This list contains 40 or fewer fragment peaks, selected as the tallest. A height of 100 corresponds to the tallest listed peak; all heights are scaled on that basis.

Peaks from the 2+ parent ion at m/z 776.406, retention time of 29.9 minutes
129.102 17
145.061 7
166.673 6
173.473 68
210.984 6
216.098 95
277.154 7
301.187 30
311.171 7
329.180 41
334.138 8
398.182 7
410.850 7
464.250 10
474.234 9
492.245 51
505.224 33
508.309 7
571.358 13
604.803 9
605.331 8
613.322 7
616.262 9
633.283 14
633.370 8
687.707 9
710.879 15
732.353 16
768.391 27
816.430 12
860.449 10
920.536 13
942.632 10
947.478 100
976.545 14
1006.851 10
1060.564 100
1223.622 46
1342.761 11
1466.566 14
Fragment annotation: y4 505.224; y5 633.283; y6 732.353; y7 860.449; y8 947.478; y9 1060.564; y10 1223.622; b2 145.061; b3 216.098; b4 329.180; b5 492.245; b6 605.331; y5-NH3 616.262; b4-H2O 311.171; a4 301.187; a5 464.250; int. LY 277.154
ID: SGALYISKVQKEDN (confident, 99%)
Mods: none
Molecular formula: C67H110N18O24
Calculated monoisotopic mass: 1550.7940 Da
Intensity explained: 66%
Cleavages seen: 9 of 13
Source protein: CD48 antigen (CD48, P09326)
Residues: 91-104
Organism: Homo sapiens

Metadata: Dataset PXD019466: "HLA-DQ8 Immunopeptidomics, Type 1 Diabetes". Source species: Homo sapiens. Recorded for this sample: material: B lymphoblastoid cells (EBV-transformed), HLA-DQ8 immunopurified peptides; extract: anti-HLA-DQ immunoaffinity, acid elution. No protease was used to prepare these peptides. The mass spectrometer was Orbitrap Fusion.